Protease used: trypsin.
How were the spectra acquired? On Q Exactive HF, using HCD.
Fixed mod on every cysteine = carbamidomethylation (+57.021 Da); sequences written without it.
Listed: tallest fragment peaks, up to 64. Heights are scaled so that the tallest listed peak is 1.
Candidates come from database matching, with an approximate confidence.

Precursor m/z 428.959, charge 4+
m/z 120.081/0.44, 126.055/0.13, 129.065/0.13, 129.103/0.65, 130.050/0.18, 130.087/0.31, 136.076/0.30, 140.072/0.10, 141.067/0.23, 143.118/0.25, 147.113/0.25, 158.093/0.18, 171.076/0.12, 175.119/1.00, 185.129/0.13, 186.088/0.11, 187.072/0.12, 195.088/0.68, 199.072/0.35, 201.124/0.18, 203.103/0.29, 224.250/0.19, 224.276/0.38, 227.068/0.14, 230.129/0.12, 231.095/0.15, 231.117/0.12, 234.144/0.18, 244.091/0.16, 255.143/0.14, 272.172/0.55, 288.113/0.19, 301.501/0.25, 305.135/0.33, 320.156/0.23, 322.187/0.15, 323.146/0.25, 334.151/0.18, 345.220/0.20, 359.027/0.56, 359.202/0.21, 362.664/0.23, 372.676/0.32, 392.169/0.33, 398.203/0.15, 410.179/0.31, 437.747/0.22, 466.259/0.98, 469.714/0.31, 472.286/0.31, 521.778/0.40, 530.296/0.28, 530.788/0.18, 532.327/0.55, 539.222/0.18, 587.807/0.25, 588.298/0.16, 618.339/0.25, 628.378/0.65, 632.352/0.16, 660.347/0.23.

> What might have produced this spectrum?
* HGQSEDQGGERPLFR (confidence 0.99)

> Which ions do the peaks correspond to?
{"y1": 175.12, "y8^2+": 466.26, "b2": 195.09, "y4": 532.33, "imm(F)": 120.08, "y9-NH3^2+": 521.78, "b4-H2O": 392.17, "b3-H2O": 305.14, "b4": 410.18, "y9^2+": 530.30, "y10^2+": 587.81, "b3": 323.15, "y7^2+": 437.75, "y1-NH3": 158.09, "b5": 539.22, "int. GGE": 244.09, "y2": 322.19}

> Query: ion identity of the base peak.
The ion y1 accounts for m/z 175.119: the last residue (R), charge 1+.

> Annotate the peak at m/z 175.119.
mz=175.119; ion=y1; description=the last residue (R), charge 1+

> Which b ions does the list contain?
b2, b3, b4 and b5.

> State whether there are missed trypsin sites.
Missed cleavages: none.